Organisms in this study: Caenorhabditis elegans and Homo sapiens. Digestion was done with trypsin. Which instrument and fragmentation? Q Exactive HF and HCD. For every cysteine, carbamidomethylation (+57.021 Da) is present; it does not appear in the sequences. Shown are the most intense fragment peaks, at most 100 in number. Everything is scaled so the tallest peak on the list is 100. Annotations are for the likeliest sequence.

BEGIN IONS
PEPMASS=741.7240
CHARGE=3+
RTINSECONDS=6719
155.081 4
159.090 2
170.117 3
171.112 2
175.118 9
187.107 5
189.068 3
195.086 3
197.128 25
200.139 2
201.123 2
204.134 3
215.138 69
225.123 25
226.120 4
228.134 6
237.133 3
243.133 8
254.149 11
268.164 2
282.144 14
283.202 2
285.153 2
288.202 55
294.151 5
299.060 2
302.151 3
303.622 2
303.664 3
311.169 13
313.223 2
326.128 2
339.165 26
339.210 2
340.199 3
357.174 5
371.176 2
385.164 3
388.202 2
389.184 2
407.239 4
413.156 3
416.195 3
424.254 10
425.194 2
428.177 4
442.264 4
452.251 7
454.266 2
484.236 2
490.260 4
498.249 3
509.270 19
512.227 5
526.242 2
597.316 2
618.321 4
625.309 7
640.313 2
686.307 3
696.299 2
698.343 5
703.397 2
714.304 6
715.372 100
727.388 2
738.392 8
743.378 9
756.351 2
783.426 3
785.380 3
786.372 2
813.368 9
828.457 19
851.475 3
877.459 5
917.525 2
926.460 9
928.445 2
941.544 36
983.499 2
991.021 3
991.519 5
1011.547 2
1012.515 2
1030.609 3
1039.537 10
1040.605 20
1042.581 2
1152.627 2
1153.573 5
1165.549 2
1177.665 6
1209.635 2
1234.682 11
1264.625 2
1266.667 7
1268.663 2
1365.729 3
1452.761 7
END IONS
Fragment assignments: [(175.118, "y1 +R"), (288.202, "y2 +L"), (490.260, "y4 +SD"), (618.321, "y5 +Q"), (715.372, "y6 +P"), (828.457, "y7 +I"), (941.544, "y8 +L"), (1040.605, "y9 +V"), (1177.665, "y10 +H"), (1234.682, "y11 +G"), (1365.729, "y12 +M"), (1452.761, "y13 +S"), (783.426, "y14++ +L"), (877.459, "y16++ +GM"), (991.021, "y19++ +GGL"), (243.133, "b2 +EI"), (357.174, "b4 +GG"), (698.343, "y6-NH3"), (225.123, "b2-H2O"), (282.144, "b3-H2O"), (339.165, "b4-H2O"), (452.251, "b5-H2O"), (509.270, "b6-H2O"), (640.313, "b7-H2O"), (1165.549, "b12-H2O"), (1264.625, "b13-H2O"), (215.138, "a2"), (171.112, "internal IG"), (189.068, "internal GM"), (195.086, "internal GH"), (201.123, "internal LS"), (226.120, "internal PQ"), (228.134, "internal IGG"), (237.133, "internal HV"), (285.153, "internal GGLG"), (302.151, "internal LGM"), (326.128, "internal MGH"), (389.184, "internal GMLS"), (407.239, "internal GHVL"), (413.156, "internal SMGH"), (425.194, "internal MGHV"), (428.177, "internal PQSD"), (991.519, "y19++ isotope")]
Shortlist:
1) EIGGLGMLSMGHVLIPQSDLR: 0.50
2) ELGGLGMLSMGHVLIPQSDLR: 0.50
I/L variants: identical fragment masses.
Measured neutral mass: 2222.150 Da